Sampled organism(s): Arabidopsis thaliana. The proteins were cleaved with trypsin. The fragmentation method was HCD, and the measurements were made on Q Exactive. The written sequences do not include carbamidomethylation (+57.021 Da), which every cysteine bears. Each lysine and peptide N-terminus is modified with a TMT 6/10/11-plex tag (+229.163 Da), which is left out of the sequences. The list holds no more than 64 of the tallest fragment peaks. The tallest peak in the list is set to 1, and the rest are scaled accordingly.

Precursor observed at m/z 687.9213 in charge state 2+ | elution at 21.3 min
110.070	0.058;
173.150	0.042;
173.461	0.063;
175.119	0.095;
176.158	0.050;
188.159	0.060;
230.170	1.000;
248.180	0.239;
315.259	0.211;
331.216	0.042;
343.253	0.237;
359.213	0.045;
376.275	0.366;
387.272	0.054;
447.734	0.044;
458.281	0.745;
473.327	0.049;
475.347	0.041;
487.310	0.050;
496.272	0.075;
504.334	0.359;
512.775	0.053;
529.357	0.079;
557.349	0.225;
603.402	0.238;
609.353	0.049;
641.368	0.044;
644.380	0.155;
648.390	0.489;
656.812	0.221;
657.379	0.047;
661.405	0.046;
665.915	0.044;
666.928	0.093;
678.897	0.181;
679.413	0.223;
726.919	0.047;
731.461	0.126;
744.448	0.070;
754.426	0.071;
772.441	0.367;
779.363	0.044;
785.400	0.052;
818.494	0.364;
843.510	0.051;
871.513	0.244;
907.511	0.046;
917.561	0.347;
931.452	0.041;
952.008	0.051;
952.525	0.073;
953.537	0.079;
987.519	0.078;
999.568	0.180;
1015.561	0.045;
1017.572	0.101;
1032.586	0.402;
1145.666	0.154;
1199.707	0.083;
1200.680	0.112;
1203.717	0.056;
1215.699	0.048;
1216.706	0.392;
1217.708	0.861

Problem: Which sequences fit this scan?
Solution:
1. IDVSQVQK, 0.99

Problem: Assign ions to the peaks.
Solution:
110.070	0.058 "?";
173.150	0.042 "?";
173.461	0.063 "?";
175.119	0.095 "?";
176.158	0.050 "?";
188.159	0.060 "?";
230.170	1.000 "tag ion";
248.180	0.239 "?";
315.259	0.211 "a1";
331.216	0.042 "?";
343.253	0.237 "b1";
359.213	0.045 "?";
376.275	0.366 "y1";
387.272	0.054 "?";
447.734	0.044 "?";
458.281	0.745 "b2";
473.327	0.049 "?";
475.347	0.041 "?";
487.310	0.050 "y2-NH3";
496.272	0.075 "?";
504.334	0.359 "y2";
512.775	0.053 "?";
529.357	0.079 "a3";
557.349	0.225 "b3";
603.402	0.238 "y3";
609.353	0.049 "?";
641.368	0.044 "?";
644.380	0.155 "b4";
648.390	0.489 "?";
656.812	0.221 "?";
657.379	0.047 "?";
661.405	0.046 "?";
665.915	0.044 "?";
666.928	0.093 "?";
678.897	0.181 "?";
679.413	0.223 "parent-NH3²⁺";
726.919	0.047 "?";
731.461	0.126 "y4";
744.448	0.070 "a5";
754.426	0.071 "b5-H2O";
772.441	0.367 "b5";
779.363	0.044 "?";
785.400	0.052 "?";
818.494	0.364 "y5";
843.510	0.051 "a6";
871.513	0.244 "b6";
907.511	0.046 "?";
917.561	0.347 "y6";
931.452	0.041 "?";
952.008	0.051 "?";
952.525	0.073 "?";
953.537	0.079 "?";
987.519	0.078 "?";
999.568	0.180 "b7";
1015.561	0.045 "y7-NH3";
1017.572	0.101 "?";
1032.586	0.402 "y7";
1145.666	0.154 "?";
1199.707	0.083 "?";
1200.680	0.112 "?";
1203.717	0.056 "?";
1215.699	0.048 "?";
1216.706	0.392 "?";
1217.708	0.861 "?"